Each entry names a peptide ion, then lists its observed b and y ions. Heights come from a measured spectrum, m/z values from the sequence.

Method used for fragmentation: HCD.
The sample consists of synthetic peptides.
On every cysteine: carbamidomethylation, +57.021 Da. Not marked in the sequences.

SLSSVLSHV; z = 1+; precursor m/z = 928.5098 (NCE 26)
m_z 255.145; ab 999; ion y(2)
m_z 342.177; ab 989; ion y(3)
m_z 375.187; ab 60; ion b(4)
m_z 455.261; ab 639; ion y(4)
m_z 474.256; ab 200; ion b(5)
m_z 554.330; ab 160; ion y(5)
m_z 587.340; ab 120; ion b(6)
m_z 641.362; ab 170; ion y(6)
m_z 674.372; ab 210; ion b(7)
m_z 728.394; ab 200; ion y(7)
m_z 811.431; ab 759; ion b(8)

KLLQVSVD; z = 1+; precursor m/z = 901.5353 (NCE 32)
m_z 355.270; ab 300; ion b(3)
m_z 419.214; ab 150; ion y(4)
m_z 483.329; ab 360; ion b(4)
m_z 547.272; ab 130; ion y(5)
m_z 582.397; ab 999; ion b(5)
m_z 660.356; ab 140; ion y(6)
m_z 669.429; ab 450; ion b(6)
m_z 768.498; ab 480; ion b(7)

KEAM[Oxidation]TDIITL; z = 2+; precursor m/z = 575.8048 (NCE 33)
m_z 132.102; ab 290; ion y(1)
m_z 233.150; ab 999; ion y(2)
m_z 258.145; ab 20; ion b(2)
m_z 329.182; ab 10; ion b(3)
m_z 346.650; ab 60; ion b(6) 2+
m_z 403.192; ab 10; ion b(7) 2+
m_z 476.217; ab 40; ion b(4)
m_z 510.258; ab 100; ion b(9) 2+
m_z 577.265; ab 40; ion b(5)
m_z 692.292; ab 400; ion b(6)
m_z 805.376; ab 889; ion b(7)
m_z 918.460; ab 470; ion b(8)
m_z 1019.508; ab 60; ion b(9)

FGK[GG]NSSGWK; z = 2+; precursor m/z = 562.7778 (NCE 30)
m_z 147.113; ab 549; ion y(1)
m_z 205.097; ab 160; ion b(2)
m_z 333.192; ab 170; ion y(2)
m_z 390.214; ab 300; ion y(3)
m_z 447.235; ab 490; ion b(3)
m_z 460.733; ab 769; ion y(7) 2+
m_z 477.246; ab 250; ion y(4)
m_z 489.244; ab 559; ion y(8) 2+
m_z 561.278; ab 80; ion b(4)
m_z 564.278; ab 430; ion y(5)
m_z 648.310; ab 50; ion b(5)
m_z 678.321; ab 999; ion y(6)
m_z 735.342; ab 60; ion b(6)
m_z 792.363; ab 80; ion b(7)
m_z 920.458; ab 390; ion y(7)
m_z 977.480; ab 659; ion y(8)

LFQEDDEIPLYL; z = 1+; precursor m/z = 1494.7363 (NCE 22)
m_z 505.302; ab 210; ion y(4)
m_z 518.261; ab 30; ion b(4)
m_z 618.386; ab 50; ion y(5)
m_z 748.315; ab 30; ion b(6)
m_z 877.357; ab 240; ion b(7)
m_z 990.441; ab 999; ion b(8)
m_z 1087.494; ab 60; ion b(9)
m_z 1200.578; ab 100; ion b(10)
m_z 1363.642; ab 190; ion b(11)

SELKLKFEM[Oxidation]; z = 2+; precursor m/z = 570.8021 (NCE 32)
m_z 166.053; ab 679; ion y(1)
m_z 217.082; ab 999; ion b(2)
m_z 295.096; ab 90; ion y(2)
m_z 330.166; ab 110; ion b(3)
m_z 406.223; ab 130; ion y(6) 2+
m_z 442.164; ab 220; ion y(3)
m_z 458.261; ab 60; ion b(4)
m_z 462.765; ab 360; ion y(7) 2+
m_z 488.279; ab 130; ion b(8) 2+
m_z 570.259; ab 330; ion y(4)
m_z 683.343; ab 719; ion y(5)
m_z 699.440; ab 50; ion b(6)
m_z 811.438; ab 509; ion y(6)
m_z 846.508; ab 70; ion b(7)
m_z 924.522; ab 320; ion y(7)
m_z 975.551; ab 110; ion b(8)

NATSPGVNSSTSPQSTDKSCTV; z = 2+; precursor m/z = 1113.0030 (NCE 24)
m_z 186.087; ab 20; ion b(2)
m_z 287.135; ab 300; ion b(3)
m_z 379.165; ab 130; ion y(3)
m_z 466.197; ab 70; ion y(4)
m_z 594.292; ab 190; ion y(5)
m_z 709.319; ab 220; ion y(6)
m_z 810.366; ab 180; ion y(7)
m_z 897.398; ab 370; ion y(8)
m_z 923.924; ab 30; ion b(19) 2+
m_z 969.939; ab 470; ion y(19) 2+
m_z 1003.940; ab 250; ion b(20) 2+
m_z 1016.464; ab 100; ion b(11)
m_z 1025.457; ab 50; ion y(9)
m_z 1054.464; ab 270; ion b(21) 2+
m_z 1103.496; ab 310; ion b(12)
m_z 1122.510; ab 999; ion y(10)
m_z 1209.542; ab 300; ion y(11)
m_z 1328.608; ab 100; ion b(14)
m_z 1415.640; ab 30; ion b(15)
m_z 1631.714; ab 30; ion b(17)
m_z 1759.809; ab 20; ion b(18)

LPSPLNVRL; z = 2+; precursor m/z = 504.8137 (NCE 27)
m_z 132.102; ab 20; ion y(1)
m_z 211.144; ab 180; ion b(2)
m_z 288.203; ab 20; ion y(2)
m_z 298.176; ab 140; ion b(3)
m_z 356.229; ab 450; ion y(6) 2+
m_z 387.271; ab 20; ion y(3)
m_z 399.745; ab 170; ion y(7) 2+
m_z 439.266; ab 50; ion b(8) 2+
m_z 448.272; ab 999; ion y(8) 2+
m_z 501.314; ab 100; ion y(4)
m_z 614.398; ab 80; ion y(5)
m_z 711.451; ab 699; ion y(6)
m_z 798.483; ab 659; ion y(7)
m_z 895.536; ab 190; ion y(8)

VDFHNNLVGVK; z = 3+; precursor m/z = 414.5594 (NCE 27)
m_z 147.113; ab 250; ion y(1)
m_z 201.639; ab 10; ion y(4) 2+
m_z 215.103; ab 100; ion b(2)
m_z 246.181; ab 50; ion y(2)
m_z 303.203; ab 350; ion y(3)
m_z 364.162; ab 30; ion b(6) 2+
m_z 402.271; ab 320; ion y(4)
m_z 420.704; ab 20; ion b(7) 2+
m_z 440.754; ab 689; ion y(8) 2+
m_z 514.288; ab 400; ion y(9) 2+
m_z 515.355; ab 50; ion y(5)
m_z 571.801; ab 999; ion y(10) 2+
m_z 613.273; ab 30; ion b(5)
m_z 629.398; ab 70; ion y(6)
m_z 727.316; ab 150; ion b(6)
m_z 743.441; ab 300; ion y(7)
m_z 840.400; ab 100; ion b(7)
m_z 880.500; ab 60; ion y(8)
m_z 996.490; ab 30; ion b(9)

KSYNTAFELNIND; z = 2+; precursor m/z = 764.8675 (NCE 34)
m_z 134.045; ab 130; ion y(1)
m_z 248.088; ab 999; ion y(2)
m_z 333.166; ab 50; ion b(6) 2+
m_z 361.172; ab 130; ion y(3)
m_z 471.222; ab 70; ion b(8) 2+
m_z 475.215; ab 50; ion y(4)
m_z 493.241; ab 120; ion b(4)
m_z 594.288; ab 150; ion b(5)
m_z 641.327; ab 100; ion b(11) 2+
m_z 665.325; ab 470; ion b(6)
m_z 812.394; ab 390; ion b(7)
m_z 941.436; ab 839; ion b(8)
m_z 1036.495; ab 90; ion y(9)
m_z 1054.520; ab 629; ion b(9)
m_z 1150.537; ab 60; ion y(10)
m_z 1168.563; ab 529; ion b(10)
m_z 1281.647; ab 80; ion b(11)

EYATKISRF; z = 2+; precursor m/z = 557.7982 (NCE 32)
m_z 166.086; ab 70; ion y(1)
m_z 293.113; ab 340; ion b(2)
m_z 322.187; ab 50; ion y(2)
m_z 325.703; ab 130; ion y(5) 2+
m_z 364.150; ab 100; ion b(3)
m_z 376.227; ab 240; ion y(6) 2+
m_z 409.219; ab 430; ion y(3)
m_z 411.745; ab 579; ion y(7) 2+
m_z 465.198; ab 40; ion b(4)
m_z 475.259; ab 519; ion b(8) 2+
m_z 493.277; ab 370; ion y(8) 2+
m_z 522.303; ab 999; ion y(4)
m_z 650.398; ab 699; ion y(5)
m_z 751.446; ab 879; ion y(6)
m_z 822.483; ab 939; ion y(7)

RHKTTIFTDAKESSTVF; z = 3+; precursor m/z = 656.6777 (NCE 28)
m_z 166.086; ab 999; ion y(1)
m_z 262.159; ab 10; ion b(4) 2+
m_z 265.155; ab 240; ion y(2)
m_z 294.167; ab 60; ion b(2)
m_z 312.682; ab 40; ion b(5) 2+
m_z 369.224; ab 280; ion b(6) 2+
m_z 422.262; ab 70; ion b(3)
m_z 442.759; ab 220; ion b(7) 2+
m_z 453.234; ab 20; ion y(4)
m_z 493.283; ab 110; ion b(8) 2+
m_z 523.310; ab 20; ion b(4)
m_z 550.796; ab 110; ion b(9) 2+
m_z 586.315; ab 280; ion b(10) 2+
m_z 624.358; ab 60; ion b(5)
m_z 650.362; ab 90; ion b(11) 2+
m_z 714.883; ab 160; ion b(12) 2+
m_z 737.442; ab 180; ion b(6)
m_z 758.399; ab 150; ion b(13) 2+
m_z 797.404; ab 60; ion y(7)
m_z 801.915; ab 110; ion b(14) 2+
m_z 837.933; ab 20; ion y(15) 2+
m_z 852.439; ab 969; ion b(15) 2+
m_z 868.441; ab 30; ion y(8)
m_z 901.973; ab 749; ion b(16) 2+
m_z 983.468; ab 70; ion y(9)
m_z 985.558; ab 30; ion b(8)
m_z 1084.516; ab 70; ion y(10)
m_z 1100.585; ab 90; ion b(9)
m_z 1171.622; ab 80; ion b(10)
m_z 1231.584; ab 50; ion y(11)